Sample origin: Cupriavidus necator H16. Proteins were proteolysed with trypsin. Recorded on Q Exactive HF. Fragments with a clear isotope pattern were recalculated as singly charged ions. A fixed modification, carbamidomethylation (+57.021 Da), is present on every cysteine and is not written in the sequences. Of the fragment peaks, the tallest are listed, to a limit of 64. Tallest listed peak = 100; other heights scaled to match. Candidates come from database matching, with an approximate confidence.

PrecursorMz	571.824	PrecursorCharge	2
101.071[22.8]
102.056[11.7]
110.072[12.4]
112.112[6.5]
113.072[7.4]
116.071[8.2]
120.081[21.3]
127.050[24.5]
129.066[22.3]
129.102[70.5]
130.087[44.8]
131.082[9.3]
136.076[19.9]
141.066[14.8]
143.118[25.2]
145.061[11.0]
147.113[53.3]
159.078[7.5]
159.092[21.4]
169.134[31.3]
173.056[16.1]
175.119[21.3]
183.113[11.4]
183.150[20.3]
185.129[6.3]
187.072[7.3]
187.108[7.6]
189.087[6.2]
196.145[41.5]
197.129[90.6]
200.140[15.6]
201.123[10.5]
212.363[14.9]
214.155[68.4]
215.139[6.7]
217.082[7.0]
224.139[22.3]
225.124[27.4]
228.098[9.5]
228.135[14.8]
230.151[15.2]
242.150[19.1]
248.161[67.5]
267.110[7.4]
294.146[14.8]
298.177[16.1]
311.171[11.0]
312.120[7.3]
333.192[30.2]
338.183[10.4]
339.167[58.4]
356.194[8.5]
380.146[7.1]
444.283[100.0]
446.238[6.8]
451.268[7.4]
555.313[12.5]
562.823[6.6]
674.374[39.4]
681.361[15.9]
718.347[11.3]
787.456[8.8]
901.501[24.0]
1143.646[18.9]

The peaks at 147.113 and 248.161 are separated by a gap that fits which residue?
Spacing 101.048 -> threonine (T), residue mass 101.048.

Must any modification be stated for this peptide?
Negative.

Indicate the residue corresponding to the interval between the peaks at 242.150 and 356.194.
Gap: 114.044 | Match: asparagine (N) | Residue mass: 114.043

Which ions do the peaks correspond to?
147.113,y1+
248.161,y2+
444.283,y4+
674.374,y6+
787.456,y7+
901.501,y8+
242.150,b2+
356.194,b3+
129.102,y1-H2O+
130.087,y1-NH3+
230.151,y2-H2O+
555.313,y5-H2O+
224.139,b2-H2O+
225.124,b2-NH3+
338.183,b3-H2O+
339.167,b3-NH3+
451.268,b4-H2O+
681.361,b6-H2O+
101.071,a1+
214.155,a2+
562.823,precursor-H2O++
169.134,internal PV-CO
183.113,internal VT-H2O
197.129,internal PV
200.140,internal LN-CO
201.123,internal VT
215.139,internal LT
228.135,internal LN
298.177,internal PVT
102.056,Imm-E

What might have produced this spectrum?
1. QLNLTEPVTK (prob. 99%)

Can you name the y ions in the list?
y1, y2, y4, y6, y7 and y8.

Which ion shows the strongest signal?
mz=444.283; ion=y4+; description=the last 4 residues (PVTK), charge 1+

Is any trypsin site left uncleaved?
No missed sites.